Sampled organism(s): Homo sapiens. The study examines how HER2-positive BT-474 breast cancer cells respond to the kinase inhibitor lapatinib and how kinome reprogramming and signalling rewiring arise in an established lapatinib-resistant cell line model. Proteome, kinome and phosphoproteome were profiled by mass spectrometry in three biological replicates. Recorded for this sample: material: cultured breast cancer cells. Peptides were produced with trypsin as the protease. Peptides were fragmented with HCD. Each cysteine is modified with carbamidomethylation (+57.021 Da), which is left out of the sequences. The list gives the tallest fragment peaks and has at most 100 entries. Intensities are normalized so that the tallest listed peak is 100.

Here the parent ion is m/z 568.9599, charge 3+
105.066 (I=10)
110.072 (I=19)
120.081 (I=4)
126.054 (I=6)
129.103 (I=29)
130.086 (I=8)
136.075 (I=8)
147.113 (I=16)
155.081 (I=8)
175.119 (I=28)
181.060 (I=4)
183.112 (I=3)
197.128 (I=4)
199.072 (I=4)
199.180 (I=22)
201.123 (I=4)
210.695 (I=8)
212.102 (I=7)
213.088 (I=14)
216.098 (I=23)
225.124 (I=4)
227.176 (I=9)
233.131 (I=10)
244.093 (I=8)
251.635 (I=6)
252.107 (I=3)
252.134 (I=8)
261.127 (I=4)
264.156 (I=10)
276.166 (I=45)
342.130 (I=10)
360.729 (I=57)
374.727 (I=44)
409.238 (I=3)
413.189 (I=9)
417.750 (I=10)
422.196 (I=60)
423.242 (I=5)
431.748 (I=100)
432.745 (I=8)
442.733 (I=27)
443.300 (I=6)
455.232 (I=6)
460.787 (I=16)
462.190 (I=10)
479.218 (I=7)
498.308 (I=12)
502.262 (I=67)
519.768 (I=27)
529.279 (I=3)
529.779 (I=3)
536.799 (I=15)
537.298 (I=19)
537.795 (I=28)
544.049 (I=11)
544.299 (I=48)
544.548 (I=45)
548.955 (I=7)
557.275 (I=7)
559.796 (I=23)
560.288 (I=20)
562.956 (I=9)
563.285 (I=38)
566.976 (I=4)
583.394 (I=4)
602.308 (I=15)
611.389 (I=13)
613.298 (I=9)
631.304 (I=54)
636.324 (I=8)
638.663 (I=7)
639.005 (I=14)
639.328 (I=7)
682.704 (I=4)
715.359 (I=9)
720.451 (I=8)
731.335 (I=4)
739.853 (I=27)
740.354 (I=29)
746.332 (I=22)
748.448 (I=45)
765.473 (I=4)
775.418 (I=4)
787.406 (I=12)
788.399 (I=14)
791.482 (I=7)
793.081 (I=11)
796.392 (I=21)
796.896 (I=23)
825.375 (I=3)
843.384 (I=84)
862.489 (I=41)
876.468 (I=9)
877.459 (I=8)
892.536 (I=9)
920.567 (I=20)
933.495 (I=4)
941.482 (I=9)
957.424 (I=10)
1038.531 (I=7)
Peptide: LLDRIHNPDEPETR
Chance of being right: 0.99
Precursor mass error: -0.7 ppm | Bond coverage: 12 of 13 | Protein match: C2 domain-containing protein 5 (C2CD5, Q86YS7) | Residues: 375-388 | Taxon: Homo sapiens | Observed mass: 1703.858 Da
Annotation:
- 110.072: Imm-H
- 175.119: y1
- 199.180: a2
- 212.102: internal-NP
- 213.088: internal-PD
- 227.176: b2
- 251.635: y4(2+)
- 252.107: internal-HN
- 276.166: y2
- 342.130: internal-PDE
- 374.727: b6(2+)
- 413.189: y7-18(2+)
- 422.196: y7(2+)
- 431.748: b7(2+)
- 455.232: y11(3+)
- 479.218: y8(2+)
- 498.308: b4
- 502.262: y4
- 529.279: b9-17(2+)
- 529.779: b9-17(2+)+i
- 562.956: parent-18(3+)
- 563.285: parent-17(3+)
- 583.394: a5
- 602.308: b10(2+)
- 611.389: b5
- 613.298: y5-18
- 631.304: y5
- 715.359: b12(2+)
- 720.451: a6
- 731.335: y12-17(2+)
- 739.853: y12(2+)
- 740.354: y12(2+)+i
- 746.332: y6
- 748.448: b6
- 796.392: y13(2+)
- 796.896: y13(2+)+i
- 825.375: y7-18
- 843.384: y7
- 862.489: b7
- 957.424: y8